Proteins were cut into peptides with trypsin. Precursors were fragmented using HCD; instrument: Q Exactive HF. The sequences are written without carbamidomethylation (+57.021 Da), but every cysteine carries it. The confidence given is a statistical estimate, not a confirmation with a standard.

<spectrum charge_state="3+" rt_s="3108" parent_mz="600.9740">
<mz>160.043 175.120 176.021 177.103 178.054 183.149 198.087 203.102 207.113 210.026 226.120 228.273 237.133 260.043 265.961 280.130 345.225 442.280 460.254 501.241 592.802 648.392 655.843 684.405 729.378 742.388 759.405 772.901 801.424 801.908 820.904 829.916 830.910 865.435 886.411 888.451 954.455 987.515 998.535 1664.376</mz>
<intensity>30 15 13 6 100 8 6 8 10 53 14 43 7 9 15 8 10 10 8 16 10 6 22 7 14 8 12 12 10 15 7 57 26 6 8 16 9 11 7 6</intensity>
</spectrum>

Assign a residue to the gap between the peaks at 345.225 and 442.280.
That is a gap of 97.055, so it matches proline (P) (residue mass 97.053).

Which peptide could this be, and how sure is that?
AAGGSFTVRPDNGEPIGR [near certain, 99%]

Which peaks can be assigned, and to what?
175.120	y1
345.225	y3
442.280	y4
655.843	y12^2
729.378	y13^2
742.388	y7
772.901	y14^2
820.904	y16-H2O^2
829.916	y16^2
865.435	y17^2
954.455	y9